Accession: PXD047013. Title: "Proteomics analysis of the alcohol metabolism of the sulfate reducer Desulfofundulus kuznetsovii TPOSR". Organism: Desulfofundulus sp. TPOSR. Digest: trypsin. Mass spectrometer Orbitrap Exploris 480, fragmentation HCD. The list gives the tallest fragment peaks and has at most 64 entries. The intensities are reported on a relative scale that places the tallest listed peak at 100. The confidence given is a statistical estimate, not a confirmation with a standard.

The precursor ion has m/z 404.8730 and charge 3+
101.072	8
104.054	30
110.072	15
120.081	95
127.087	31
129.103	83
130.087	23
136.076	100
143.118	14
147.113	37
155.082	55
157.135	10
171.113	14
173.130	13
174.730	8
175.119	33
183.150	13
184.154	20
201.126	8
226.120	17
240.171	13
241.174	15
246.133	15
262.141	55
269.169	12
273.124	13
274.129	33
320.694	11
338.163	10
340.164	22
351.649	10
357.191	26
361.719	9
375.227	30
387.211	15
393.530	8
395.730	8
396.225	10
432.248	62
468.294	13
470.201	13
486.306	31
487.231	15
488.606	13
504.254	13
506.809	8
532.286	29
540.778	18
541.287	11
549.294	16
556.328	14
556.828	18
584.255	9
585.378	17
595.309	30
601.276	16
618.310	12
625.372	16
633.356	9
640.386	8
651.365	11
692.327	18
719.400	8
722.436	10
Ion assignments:
- 120.081: imm. F
- 129.103: y1-H2O
- 130.087: y1-NH3
- 136.076: imm. Y
- 143.118: internal-GL-CO
- 147.113: y1
- 171.113: internal-GL
- 226.120: b2-NH3
- 262.141: y2
- 340.164: b3-NH3
- 357.191: b3
- 375.227: y3
- 432.248: y4
- 487.231: b4-NH3
- 504.254: b4
- 595.309: y5
- 601.276: b5-NH3
- 618.310: b5
- 692.327: y6-NH3
Candidate peptides:
  KNNFNYGLDK: almost certain
Elemental formula: C54H81N15O17 | Monoisotopic mass: 1211.5935 Da | Error: +3.0 ppm | Cleavages seen: 7 of 9 | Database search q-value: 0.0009 | Protein match: Quinone-modifying oxidoreductase subunit QmoA (SAMN02745219_03059, A0A1M6L541) | Observed mass: 1211.597 Da